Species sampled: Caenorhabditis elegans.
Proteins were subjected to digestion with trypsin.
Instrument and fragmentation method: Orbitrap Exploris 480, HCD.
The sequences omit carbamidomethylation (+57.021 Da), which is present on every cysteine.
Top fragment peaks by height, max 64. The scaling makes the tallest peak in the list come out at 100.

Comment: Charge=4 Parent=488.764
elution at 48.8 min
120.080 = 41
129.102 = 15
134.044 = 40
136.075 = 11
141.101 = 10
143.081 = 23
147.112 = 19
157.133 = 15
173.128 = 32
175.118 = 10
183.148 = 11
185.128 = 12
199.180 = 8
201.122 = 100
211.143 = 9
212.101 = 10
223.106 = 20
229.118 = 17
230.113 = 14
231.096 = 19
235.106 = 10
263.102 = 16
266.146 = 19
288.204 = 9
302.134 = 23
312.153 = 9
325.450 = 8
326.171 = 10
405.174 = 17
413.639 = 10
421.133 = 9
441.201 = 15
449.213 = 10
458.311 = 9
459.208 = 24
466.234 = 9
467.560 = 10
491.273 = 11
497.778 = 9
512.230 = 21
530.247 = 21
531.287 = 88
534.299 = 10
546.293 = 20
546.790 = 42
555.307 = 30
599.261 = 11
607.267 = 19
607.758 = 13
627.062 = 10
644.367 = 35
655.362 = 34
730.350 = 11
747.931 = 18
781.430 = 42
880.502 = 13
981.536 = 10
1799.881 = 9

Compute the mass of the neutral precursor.
1951.027 Da = 4 × (m/z − 1.00728).

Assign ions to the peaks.
175.12 (y1+ +R) | 531.29 (y5+) | 266.15 (y5++) | 644.37 (y6+ +L) | 781.43 (y7+ +H) | 880.50 (y8+ +V) | 981.54 (y9+ +T) | 491.27 (y9++) | 555.31 (y10++ +Q) | 655.36 (y12++ +SI) | 229.12 (b2+ +DL) | 459.21 (b4+ +TE) | 530.25 (b5+ +A) | 730.35 (b7+ +IS) | 546.29 (y10-H2O++) | 546.79 (y10-NH3++) | 312.15 (b3-H2O+) | 441.20 (b4-H2O+) | 512.23 (b5-H2O+) | 201.12 (a2+) | 157.13 (int(AI-CO)) | 183.15 (int(LP-CO)) | 185.13 (int(AI)) | 211.14 (int(LP)) | 212.10 (int(QT-H2O)) | 230.11 (int(QT)) | 231.10 (int(TE)) | 302.13 (int(TEA))

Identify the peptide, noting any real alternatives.
DLTEAISIQTVHLPATSR, 0.90

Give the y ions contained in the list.
y1, y5, y6, y7, y8, y9, y10 and y12.

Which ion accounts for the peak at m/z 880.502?
m/z 880.502 represents y8+, namely the last 8 residues (VHLPATSR), charge 1+.